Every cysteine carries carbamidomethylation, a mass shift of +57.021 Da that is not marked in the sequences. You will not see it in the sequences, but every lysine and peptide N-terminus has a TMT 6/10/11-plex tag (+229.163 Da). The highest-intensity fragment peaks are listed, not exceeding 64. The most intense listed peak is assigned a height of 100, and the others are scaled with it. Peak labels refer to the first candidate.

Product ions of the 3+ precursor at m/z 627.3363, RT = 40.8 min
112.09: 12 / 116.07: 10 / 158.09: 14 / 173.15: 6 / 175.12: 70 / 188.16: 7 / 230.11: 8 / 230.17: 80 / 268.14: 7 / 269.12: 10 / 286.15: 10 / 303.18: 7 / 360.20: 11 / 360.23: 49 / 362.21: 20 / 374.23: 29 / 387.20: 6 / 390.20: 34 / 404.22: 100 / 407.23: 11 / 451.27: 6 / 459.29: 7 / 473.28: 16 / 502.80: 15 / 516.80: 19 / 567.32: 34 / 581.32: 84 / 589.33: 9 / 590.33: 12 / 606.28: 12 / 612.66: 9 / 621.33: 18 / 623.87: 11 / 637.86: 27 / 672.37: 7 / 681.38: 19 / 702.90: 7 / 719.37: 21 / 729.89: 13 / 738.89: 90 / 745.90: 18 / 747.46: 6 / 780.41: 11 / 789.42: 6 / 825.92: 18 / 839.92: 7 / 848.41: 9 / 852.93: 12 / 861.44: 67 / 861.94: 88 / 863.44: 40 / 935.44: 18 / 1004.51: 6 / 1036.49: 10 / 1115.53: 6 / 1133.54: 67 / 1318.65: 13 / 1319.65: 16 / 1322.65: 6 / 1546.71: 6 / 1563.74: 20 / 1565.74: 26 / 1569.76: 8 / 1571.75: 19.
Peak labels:
- y1 +R, 175.12
- y2 +Q, 303.18
- y3 +T, 404.22
- y5 +SD, 606.28
- y6 +L, 719.37
- y7 +E, 848.41
- y8 +S, 935.44
- y9 +T, 1036.49
- y10 +P, 1133.54
- y11++ +K, 745.90
- b1 +C, 390.20
- b2 +K, 747.46
- b2++, 374.23
- b4++ +PT, 473.28
- b5++ +S, 516.80
- b6++ +E, 581.32
- b7++ +L, 637.86
- b8++ +S, 681.38
- b9++ +D, 738.89
- b10++ +T, 789.42
- y1-NH3, 158.09
- y2-NH3, 286.15
- y3-NH3, 387.20
- y10-H2O, 1115.53
- b8-H2O++, 672.37
- b9-H2O++, 729.89
- b10-H2O++, 780.41
- a1, 362.21
- precursor-H2O+++, 621.33
- internal TQ, 230.11
- Imm-R-NH3, 112.09
- tag ion, 230.17
Matches:
* CKPTSELSDTQR: 0.99
PTMs: only the fixed ones
Chemical formula: C72[13C]8H136N20[15N]2O27S
Calculated monoisotopic mass: 1878.9875 Da
Mass error: -0.2 ppm
Explained intensity: 60%
Cleavages seen: 11 of 11
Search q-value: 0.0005
Protein: Proteasome subunit alpha type-1 (Prosalpha6, P12881)
Residues: 50-61
Precursor neutral mass: 1878.987 Da
Termini: one end was not made by the enzyme

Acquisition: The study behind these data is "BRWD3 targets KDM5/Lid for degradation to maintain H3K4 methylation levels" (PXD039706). Species sampled: Drosophila melanogaster. Conditions of this sample: material: embryos; time: 18-24 h after egg laying; extract: anti-HA immunoprecipitation; mixed conditions: BRWD3-HA IP and Oregon-R control IP, 3 replicates each. Protein cleavage by trypsin. Note that the data were acquired on Orbitrap Fusion with HCD fragmentation.